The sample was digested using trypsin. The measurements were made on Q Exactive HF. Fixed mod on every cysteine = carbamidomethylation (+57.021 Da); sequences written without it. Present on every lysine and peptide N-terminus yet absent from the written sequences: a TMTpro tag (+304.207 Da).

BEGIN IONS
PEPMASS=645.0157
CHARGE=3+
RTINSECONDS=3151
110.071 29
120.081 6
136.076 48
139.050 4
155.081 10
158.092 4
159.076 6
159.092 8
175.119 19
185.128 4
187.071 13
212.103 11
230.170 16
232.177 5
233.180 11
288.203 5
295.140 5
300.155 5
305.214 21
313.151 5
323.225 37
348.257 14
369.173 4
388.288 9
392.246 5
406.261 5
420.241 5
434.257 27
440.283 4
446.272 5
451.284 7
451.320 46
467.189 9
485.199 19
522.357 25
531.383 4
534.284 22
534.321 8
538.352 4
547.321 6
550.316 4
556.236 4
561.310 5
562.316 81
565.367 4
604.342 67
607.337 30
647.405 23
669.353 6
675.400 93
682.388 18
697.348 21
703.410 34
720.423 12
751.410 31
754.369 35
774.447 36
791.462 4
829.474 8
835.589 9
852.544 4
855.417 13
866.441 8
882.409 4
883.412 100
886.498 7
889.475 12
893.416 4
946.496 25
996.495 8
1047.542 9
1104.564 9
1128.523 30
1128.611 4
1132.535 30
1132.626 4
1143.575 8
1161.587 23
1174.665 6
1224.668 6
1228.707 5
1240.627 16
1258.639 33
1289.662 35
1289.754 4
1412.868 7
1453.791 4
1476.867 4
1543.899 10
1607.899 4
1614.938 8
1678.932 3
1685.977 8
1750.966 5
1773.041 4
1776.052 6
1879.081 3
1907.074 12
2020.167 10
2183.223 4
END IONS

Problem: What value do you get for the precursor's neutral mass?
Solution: Evaluating 3 × (m/z − 1.00728) gives 1932.025 Da.

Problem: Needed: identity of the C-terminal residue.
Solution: R, that is, arginine.

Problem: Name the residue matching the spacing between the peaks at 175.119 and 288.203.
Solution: Here the gap is 113.084, a match for leucine or isoleucine (L/I) with its residue mass of 113.084.

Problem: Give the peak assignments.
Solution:
y1 +R	175.119
y2 +I	288.203
y4 +AS	446.272
y5 +T	547.321
y6 +G	604.342
y7 +V	703.410
y8 +A	774.447
y9 +N(deam)	889.475
y10 +G	946.496
y11 +T	1047.542
y12 +G	1104.564
y13 +G	1161.587
y14 +P	1258.639
b1 +E	434.257
b2 +Q	562.316
b3 +L	675.400
b5 +PG	829.474
b6 +G	886.498
y1-17	158.092
y13-18	1143.575
y14-18	1240.627
a1	406.261
a2	534.321
a3	647.405
PGG internal	212.103
PGGT internal	313.151
PGGTGN(deam) internal	485.199
tag ion	305.214

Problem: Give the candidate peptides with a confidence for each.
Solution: {"EQLPGGTGN(deam)AVGTASIR": 0.99}

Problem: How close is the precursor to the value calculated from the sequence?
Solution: Calc. m/z 645.0152, error +0.8 ppm.

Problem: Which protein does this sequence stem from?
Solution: Gamma-aminobutyric acid receptor subunit alpha-5 (Gabra5, P19969), residues 392 to 408.

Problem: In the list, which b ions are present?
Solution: b1, b2, b3, b5 and b6.

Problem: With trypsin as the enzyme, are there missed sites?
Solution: The peptide contains none.